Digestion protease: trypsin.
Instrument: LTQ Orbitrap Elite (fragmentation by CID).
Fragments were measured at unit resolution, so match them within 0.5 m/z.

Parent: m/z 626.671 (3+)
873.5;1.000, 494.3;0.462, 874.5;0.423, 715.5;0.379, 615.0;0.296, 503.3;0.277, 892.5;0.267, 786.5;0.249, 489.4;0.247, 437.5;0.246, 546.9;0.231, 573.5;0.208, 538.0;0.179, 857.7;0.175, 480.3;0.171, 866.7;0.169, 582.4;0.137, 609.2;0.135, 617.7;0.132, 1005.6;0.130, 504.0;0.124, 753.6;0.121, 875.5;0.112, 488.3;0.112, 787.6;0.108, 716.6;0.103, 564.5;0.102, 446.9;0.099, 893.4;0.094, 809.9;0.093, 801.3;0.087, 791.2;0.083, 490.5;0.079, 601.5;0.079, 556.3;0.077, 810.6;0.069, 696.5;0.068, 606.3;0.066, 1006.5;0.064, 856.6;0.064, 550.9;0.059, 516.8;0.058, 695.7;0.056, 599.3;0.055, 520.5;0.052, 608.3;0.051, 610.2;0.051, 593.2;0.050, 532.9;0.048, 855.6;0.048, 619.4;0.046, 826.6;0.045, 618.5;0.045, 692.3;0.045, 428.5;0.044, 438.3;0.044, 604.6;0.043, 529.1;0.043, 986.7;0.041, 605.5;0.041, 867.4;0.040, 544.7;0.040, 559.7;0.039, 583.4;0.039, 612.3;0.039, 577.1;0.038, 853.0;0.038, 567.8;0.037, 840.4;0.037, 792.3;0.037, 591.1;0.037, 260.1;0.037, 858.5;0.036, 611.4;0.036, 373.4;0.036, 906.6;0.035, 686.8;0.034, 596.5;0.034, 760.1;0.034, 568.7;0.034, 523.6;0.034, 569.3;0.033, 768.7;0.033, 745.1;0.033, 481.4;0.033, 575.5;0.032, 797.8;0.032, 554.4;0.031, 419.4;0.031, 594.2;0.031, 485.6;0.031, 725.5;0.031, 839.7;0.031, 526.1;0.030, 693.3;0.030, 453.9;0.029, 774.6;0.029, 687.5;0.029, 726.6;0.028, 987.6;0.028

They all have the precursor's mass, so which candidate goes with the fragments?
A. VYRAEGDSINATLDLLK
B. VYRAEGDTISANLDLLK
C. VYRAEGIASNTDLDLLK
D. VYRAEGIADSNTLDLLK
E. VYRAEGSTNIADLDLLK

Final answer: B, VYRAEGDTISANLDLLK.

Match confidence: high, 99%
Annotation:
  373.4 y3
  437.5 y8++
  446.9 b8++
  488.3 y4
  503.3 b9++
  538.0 b10-H2O++
  546.9 b10++
  573.5 b11-H2O++
  582.4 b11++
  601.5 y5
  619.4 b5
  715.5 y6
  716.6 y6 iso1
  753.6 b14++
  786.5 y7
  787.6 y7 iso1
  809.9 b15++
  857.7 b16-H2O++
  866.7 b16++
  873.5 y8
  874.5 y8 iso1
  892.5 b8
  893.4 b8 iso1
  986.7 y9
  1005.6 b9
  1006.5 b9 iso1